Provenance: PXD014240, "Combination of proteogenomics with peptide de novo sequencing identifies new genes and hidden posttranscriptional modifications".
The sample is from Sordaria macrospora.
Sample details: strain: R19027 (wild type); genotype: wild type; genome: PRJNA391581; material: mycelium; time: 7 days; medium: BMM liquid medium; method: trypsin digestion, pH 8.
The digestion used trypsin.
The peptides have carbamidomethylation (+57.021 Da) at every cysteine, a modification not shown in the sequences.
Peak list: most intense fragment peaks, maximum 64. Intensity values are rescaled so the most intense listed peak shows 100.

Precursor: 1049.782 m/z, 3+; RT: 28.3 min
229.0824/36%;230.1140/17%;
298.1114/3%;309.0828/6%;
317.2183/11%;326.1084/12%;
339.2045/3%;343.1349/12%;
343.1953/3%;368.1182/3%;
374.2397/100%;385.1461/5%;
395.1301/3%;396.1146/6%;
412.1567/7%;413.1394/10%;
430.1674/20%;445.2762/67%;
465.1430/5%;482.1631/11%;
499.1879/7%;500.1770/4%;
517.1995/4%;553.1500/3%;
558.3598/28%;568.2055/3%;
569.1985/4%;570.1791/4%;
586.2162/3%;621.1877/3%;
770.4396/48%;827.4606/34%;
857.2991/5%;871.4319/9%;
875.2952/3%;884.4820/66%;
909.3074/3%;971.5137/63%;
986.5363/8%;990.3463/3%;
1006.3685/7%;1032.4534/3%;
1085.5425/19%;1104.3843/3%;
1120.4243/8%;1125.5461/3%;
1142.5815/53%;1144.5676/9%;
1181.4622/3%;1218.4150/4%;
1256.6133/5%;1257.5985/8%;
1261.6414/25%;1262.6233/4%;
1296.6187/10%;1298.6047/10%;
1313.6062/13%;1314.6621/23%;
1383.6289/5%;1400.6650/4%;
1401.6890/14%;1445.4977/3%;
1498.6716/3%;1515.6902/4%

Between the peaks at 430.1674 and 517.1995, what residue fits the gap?
The distance between the peaks is 87.0321, which fits the residue mass of serine (S), 87.0320.

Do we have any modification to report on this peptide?
None.

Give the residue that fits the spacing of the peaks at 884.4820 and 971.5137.
The difference is 87.0317, which corresponds to serine (S), residue mass 87.0320.

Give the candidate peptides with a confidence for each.
NNNSSSSSNNNNNNGNNSGNGNSGGPDLAGLGK
Match confidence: confident

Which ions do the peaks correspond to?
y3 (317.2183); y4 (374.2397); y5 (445.2762); y6 (558.3598); y8 (770.4396); y9 (827.4606); y10 (884.4820); y11 (971.5137); y13 (1142.5815); y14 (1256.6133); y16 (1400.6650); b3 (343.1349); b4 (430.1674); b5 (517.1995); b11 (1120.4243); y13-17 (1125.5461); y15-17 (1296.6187); b3-17 (326.1084); b4-18 (412.1567); b4-17 (413.1394); b5-18 (499.1879); b5-17 (500.1770); b6-18 (586.2162)